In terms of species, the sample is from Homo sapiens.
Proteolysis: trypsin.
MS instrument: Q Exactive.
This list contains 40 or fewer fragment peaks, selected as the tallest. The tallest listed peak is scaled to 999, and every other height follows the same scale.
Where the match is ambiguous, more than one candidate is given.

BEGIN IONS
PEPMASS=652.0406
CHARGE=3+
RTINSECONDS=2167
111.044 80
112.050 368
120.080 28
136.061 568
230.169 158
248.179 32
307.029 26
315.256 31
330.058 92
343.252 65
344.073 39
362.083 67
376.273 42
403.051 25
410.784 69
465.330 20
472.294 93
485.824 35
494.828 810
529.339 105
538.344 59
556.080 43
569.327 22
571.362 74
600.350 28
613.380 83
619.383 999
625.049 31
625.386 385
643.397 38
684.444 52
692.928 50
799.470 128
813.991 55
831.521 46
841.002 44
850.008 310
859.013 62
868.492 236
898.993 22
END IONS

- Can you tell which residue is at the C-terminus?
  Residue: lysine (K).

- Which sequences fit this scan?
  [TMT6plex]-IEVLDS[Phospho]PASK[TMT6plex]K[TMT6plex]
Certainty: secure, 99%

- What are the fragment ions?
  376.273 y1; 410.784 y3(2+); 494.828 y5(2+); 343.252 b1; 472.294 b2; 571.362 b3; 684.444 b4; 799.470 b5; 485.824 y5-18(2+); 529.339 y6-98(2+); 569.327 y6-18(2+); 643.397 y8-98(2+); 692.928 y9-98(2+); 868.492 b6-98; 315.256 a1; 619.383 prec-98(3+); 613.380 internal PASK[TMT6plex]; 230.169 cleaved tag

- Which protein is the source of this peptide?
  NOP protein chaperone 1 (NOPCHAP1, Q8N5I9), residues 173 to 183.

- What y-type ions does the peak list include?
  y1, y3 and y5.